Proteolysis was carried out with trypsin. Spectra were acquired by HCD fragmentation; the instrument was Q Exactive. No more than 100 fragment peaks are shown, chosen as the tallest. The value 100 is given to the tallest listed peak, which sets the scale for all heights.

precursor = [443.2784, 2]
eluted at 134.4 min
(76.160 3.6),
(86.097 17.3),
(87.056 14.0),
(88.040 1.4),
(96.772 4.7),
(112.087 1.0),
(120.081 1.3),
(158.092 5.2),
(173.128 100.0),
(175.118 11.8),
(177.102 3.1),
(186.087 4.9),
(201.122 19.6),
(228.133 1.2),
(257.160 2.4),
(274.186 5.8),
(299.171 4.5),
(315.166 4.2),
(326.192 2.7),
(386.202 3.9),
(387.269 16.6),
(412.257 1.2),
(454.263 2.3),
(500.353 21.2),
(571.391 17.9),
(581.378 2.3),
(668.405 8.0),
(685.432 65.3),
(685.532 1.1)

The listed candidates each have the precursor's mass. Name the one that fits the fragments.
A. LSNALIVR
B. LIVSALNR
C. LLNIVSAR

LSNALIVR, candidate A.

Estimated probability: 98%
Annotation: y1 175.12, y2 274.19, y3 387.27, y4 500.35, y5 571.39, y6 685.43, b2 201.12, b3 315.17, b4 386.20, y1-NH3 158.09, y2-NH3 257.16, y6-NH3 668.41, a2 173.13, NA internal 186.09, NAL internal 299.17, NALI internal 412.26, immonium L/I 86.10, immonium N 87.06, immonium R-NH3 112.09